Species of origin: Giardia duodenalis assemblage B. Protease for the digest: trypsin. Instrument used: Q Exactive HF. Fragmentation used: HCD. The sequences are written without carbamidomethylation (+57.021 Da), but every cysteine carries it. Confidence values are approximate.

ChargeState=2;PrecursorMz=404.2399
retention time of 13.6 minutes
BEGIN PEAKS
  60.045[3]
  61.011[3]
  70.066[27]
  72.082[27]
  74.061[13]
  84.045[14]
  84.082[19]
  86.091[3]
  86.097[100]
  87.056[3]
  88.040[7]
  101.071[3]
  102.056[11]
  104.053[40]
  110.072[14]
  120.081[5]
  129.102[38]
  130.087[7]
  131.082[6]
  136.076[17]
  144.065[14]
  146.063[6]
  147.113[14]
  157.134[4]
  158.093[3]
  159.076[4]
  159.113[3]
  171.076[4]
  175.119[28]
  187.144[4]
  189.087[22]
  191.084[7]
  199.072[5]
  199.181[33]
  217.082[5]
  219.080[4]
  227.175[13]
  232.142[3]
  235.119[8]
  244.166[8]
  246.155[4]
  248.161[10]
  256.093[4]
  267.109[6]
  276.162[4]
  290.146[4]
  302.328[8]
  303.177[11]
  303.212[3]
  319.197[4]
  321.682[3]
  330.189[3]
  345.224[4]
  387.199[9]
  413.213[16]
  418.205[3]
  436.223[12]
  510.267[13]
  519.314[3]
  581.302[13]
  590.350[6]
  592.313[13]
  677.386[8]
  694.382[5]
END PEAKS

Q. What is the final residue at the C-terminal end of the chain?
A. Lysine, written K.

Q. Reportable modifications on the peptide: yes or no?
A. Negative.

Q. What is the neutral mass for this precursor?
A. 806.465 Da, the result of (m/z minus 1.00728) times 2.

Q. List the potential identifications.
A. LLAPHEK 98%

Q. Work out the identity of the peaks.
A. 70.066 Imm-P, 84.045 Imm-E-H2O, 84.082 Imm-K-NH3, 86.097 Imm-L/I, 102.056 Imm-E, 110.072 Imm-H, 129.102 y1-H2O, 130.087 y1-NH3, 147.113 y1, 199.181 a2, 227.175 b2, 413.213 y3, 510.267 y4, 581.302 y5, 694.382 y6
Likely co-fragmented peptide: MSATVATK, 2+, precursor 404.72. Ions: 219.080 b2, 248.161 y2, 319.197 y3, 519.314 y5, 590.350 y6, 677.386 y7